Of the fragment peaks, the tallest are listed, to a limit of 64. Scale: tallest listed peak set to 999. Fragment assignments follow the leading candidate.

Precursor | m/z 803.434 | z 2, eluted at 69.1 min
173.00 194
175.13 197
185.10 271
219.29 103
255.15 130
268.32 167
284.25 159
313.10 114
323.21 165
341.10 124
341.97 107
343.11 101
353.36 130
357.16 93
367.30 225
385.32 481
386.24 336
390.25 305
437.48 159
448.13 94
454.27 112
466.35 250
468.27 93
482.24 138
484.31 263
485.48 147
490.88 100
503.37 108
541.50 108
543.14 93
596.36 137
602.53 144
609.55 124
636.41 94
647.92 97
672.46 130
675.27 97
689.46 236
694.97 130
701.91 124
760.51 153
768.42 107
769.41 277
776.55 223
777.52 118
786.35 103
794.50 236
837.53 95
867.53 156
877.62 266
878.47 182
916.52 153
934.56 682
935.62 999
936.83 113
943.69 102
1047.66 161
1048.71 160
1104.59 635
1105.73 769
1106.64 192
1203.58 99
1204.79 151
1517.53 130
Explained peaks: 175.13 y1 +R | 390.25 y3 +SQ | 503.37 y4 +L | 689.46 y5 +W | 776.55 y6 +S | 877.62 y7 +T | 934.56 y8 +G | 1047.66 y9 +L | 1104.59 y10 +G | 1203.58 y11 +V | 602.53 y11(2+) | 672.46 b7 | 916.52 y8-H2O | 284.25 b3-H2O | 385.32 b4-H2O | 484.31 b5-H2O | 794.50 precursor-H2O(2+) | 777.52 y6 M+1 | 878.47 y7 M+1
Sequence: VTTTVGLGTSWLSQR
Est. probability: 99%
Mods: none
Intensity explained: 38%
Bond coverage: 10 of 14
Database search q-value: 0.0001
From protein: LysR family transcriptional regulator (BK022_18770, A0A1S1NXM7)
Residues: 95-109
Protein's organism: Methylorubrum extorquens
Measured neutral mass: 1604.853 Da

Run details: Source organism: Methylorubrum extorquens PA1. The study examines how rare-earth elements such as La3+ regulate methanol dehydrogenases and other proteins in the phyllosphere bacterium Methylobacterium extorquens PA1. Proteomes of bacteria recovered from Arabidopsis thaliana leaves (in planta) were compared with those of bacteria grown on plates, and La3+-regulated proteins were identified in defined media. The sample: strain: PA1; material: bacterial cells; setting: in planta (Arabidopsis thaliana phyllosphere). enzyme=trypsin. Fragmentation: HCD; instrument: Orbitrap Fusion. Low-resolution MS/MS; allow 0.5 m/z on fragment masses.